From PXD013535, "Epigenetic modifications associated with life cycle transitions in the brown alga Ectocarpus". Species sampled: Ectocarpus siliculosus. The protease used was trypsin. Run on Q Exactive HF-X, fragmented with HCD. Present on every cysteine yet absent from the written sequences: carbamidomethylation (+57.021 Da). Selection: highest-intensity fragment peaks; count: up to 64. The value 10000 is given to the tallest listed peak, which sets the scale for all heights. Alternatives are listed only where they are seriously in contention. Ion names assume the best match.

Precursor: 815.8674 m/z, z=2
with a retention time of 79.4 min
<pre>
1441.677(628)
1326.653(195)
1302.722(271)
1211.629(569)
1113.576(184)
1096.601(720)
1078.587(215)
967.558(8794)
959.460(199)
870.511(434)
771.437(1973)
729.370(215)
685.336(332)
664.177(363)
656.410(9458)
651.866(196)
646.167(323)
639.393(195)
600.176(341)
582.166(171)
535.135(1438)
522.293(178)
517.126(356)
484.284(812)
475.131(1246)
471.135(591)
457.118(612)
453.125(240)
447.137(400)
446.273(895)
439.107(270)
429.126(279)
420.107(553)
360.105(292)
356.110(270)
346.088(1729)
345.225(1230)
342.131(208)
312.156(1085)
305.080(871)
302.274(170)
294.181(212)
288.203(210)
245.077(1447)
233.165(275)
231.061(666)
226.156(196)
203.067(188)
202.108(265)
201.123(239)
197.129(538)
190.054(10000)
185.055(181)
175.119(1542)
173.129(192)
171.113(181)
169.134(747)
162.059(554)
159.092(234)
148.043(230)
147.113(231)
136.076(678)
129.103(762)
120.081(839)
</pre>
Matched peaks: 175.119 y1 +R, 288.203 y2 +I, 345.225 y3 +G, 446.273 y4 +T, 656.410 y6 +PL, 771.437 y7 +D, 870.511 y8 +V, 967.558 y9 +P, 484.284 y9 2+, 1096.601 y10 +E, 1211.629 y11 +D, 1326.653 y12 +D, 1441.677 y13 +D, 190.054 b1 +[Acetyl]-M[Oxidation], 305.080 b2 +D, 420.107 b3 +D, 535.135 b4 +D, 664.177 b5 +E, 1078.587 y10-H2O, 356.110 b3-CH4SO, 471.135 b4-CH4SO, 517.126 b4-H2O, 600.176 b5-CH4SO, 646.167 b5-H2O, 162.059 a1, 169.134 internal-PV-CO, 171.113 internal-GI, 197.129 internal-PV, 203.067 internal-DD-CO, 231.061 internal-DD, 245.077 internal-DE, 312.156 internal-PVD, 342.131 internal-DEP, 346.088 internal-DDD, 360.105 internal-DDE, 475.131 internal-DDDE, 522.293 internal-PVDPL
Possible sequences:
- [Acetyl]-M[Oxidation]DDDEPVDPLTGIR (very strong)
Chemical formula: C67H107N17O28S
Theoretical neutral mass: 1629.7192 Da
Precursor error: +0.6 ppm
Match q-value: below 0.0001
Source protein: Ubiquinol cytochrome c reductase subunit 6 (QCR, D8LEI8)
Location: 1-14
Taxon: Ectocarpus siliculosus
Precursor neutral mass: 1629.720 Da
Order not fixed by the main ion series: P9-L10